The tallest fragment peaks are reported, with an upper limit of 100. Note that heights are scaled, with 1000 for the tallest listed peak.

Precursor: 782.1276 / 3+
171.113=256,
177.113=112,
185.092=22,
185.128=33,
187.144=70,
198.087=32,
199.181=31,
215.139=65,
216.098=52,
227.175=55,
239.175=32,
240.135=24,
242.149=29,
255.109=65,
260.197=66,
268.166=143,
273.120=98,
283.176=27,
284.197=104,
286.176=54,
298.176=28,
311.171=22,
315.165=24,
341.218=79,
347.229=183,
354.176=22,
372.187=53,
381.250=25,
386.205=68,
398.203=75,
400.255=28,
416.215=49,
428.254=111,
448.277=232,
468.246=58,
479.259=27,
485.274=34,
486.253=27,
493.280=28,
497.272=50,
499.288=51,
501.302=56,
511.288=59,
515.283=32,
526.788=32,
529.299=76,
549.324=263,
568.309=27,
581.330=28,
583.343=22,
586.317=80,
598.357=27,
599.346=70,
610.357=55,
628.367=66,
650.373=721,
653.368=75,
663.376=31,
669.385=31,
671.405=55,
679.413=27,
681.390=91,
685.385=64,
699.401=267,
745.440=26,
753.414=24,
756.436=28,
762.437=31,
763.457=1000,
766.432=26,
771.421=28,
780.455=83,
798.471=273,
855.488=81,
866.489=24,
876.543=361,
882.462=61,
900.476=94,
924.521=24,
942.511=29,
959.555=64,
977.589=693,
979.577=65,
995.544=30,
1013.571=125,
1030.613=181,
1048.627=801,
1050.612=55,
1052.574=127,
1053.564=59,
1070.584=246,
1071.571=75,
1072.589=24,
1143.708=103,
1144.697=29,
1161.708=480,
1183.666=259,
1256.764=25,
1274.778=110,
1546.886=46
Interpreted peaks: y2+ = 260.197 | y3+ = 347.229 | y4+ = 448.277 | y5+ = 549.324 | y6+ = 650.373 | y7+ = 763.457 | y8+ = 876.543 | y9+ = 977.589 | y10+ = 1048.627 | y11+ = 1161.708 | y12+ = 1274.778 | y14++ = 745.440 | y15+ = 1546.886 | b2+ = 171.113 | b3+ = 284.197 | b4+ = 341.218 | b5+ = 428.254 | b6+ = 529.299 | b7+ = 586.317 | b8+ = 699.401 | b9+ = 798.471 | b10+ = 855.488 | b12+ = 1070.584 | b13+ = 1183.666 | y10-H2O+ = 1030.613 | y11-H2O+ = 1143.708 | b6-H2O+ = 511.288 | b7-H2O+ = 568.309 | b8-H2O+ = 681.390 | b9-H2O+ = 780.455 | b11-H2O+ = 924.521 | b12-H2O+ = 1052.574 | b12-NH3+ = 1053.564 | a5+ = 400.255 | a6+ = 501.302 | a8+ = 671.405 | internal LA = 185.128 | internal TL-CO = 187.144 | internal SQ-H2O = 198.087 | internal IL-CO = 199.181 | internal TL = 215.139 | internal SQ = 216.098 | internal IL = 227.175 | internal QI = 242.149 | internal GSQ-H2O = 255.109 | internal LAT-H2O = 268.166 | internal GSQ = 273.120 | internal LAT = 286.176 | internal VGSQ = 372.187 | internal GSQI = 386.205
Peptide call: AVIGSTGLVGSQILATLLTTTSIK
P(correct): 0.99
Chemical formula: C104H186N26O34 | Theoretical neutral mass: 2343.3625 Da | Error: -0.6 ppm | Bond coverage: 20 of 23 | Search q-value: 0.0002 | Order taken from the database: A1-V2, S11-Q12, I23-K24

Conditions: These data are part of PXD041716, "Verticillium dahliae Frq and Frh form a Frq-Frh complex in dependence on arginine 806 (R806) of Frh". This sample is of Verticillium dahliae JR2 origin. The sample: strain: JR2; material: mycelium; medium: simulated xylem medium; time: 2 days; extract: GFP pull-down eluate. Digestion of the proteins employed trypsin. The spectra were recorded on Q Exactive HF. Fragment peaks have been charge-reduced to 1+ wherever their charge could be determined.